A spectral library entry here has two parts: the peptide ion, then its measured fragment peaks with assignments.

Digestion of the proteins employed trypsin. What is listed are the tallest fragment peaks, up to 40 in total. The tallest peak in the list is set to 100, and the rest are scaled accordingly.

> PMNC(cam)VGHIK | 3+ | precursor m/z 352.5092
mz:74.061 int:10.1 y1++;
mz:84.045 int:11.0;
mz:84.081 int:27.9 Imm-K-NH3;
mz:86.097 int:25.4 Imm-L/I;
mz:88.022 int:9.4;
mz:104.053 int:22.9 Imm-M;
mz:110.072 int:32.7 Imm-H;
mz:116.017 int:31.2;
mz:129.103 int:22.5 y1-H2O;
mz:130.087 int:24.7 y1-NH3;
mz:132.077 int:8.5;
mz:133.043 int:15.8 Imm-C(cam);
mz:147.113 int:39.8 y1;
mz:153.102 int:39.9;
mz:178.062 int:8.7;
mz:187.144 int:88.1;
mz:195.088 int:68.3 internal GH;
mz:201.106 int:28.6 a2;
mz:215.139 int:12.0;
mz:223.156 int:11.0 internal HI-CO;
mz:229.101 int:15.7 b2;
mz:233.610 int:11.9;
mz:251.150 int:11.5 internal HI;
mz:260.197 int:36.3 y2;
mz:275.080 int:11.0 internal NC(cam);
mz:287.628 int:10.2;
mz:308.172 int:38.5 internal GHI;
mz:343.143 int:33.4 b3;
mz:360.170 int:38.6;
mz:397.257 int:11.7 y3;
mz:412.164 int:19.9;
mz:454.277 int:100.0 y4;
mz:472.276 int:16.8;
mz:475.178 int:15.2 a4;
mz:479.733 int:9.3 y8++;
mz:490.287 int:45.3;
mz:503.174 int:38.1 b4;
mz:553.346 int:16.8 y5;
mz:603.370 int:18.9;
mz:713.377 int:11.7 y6
ID confidence: 0.99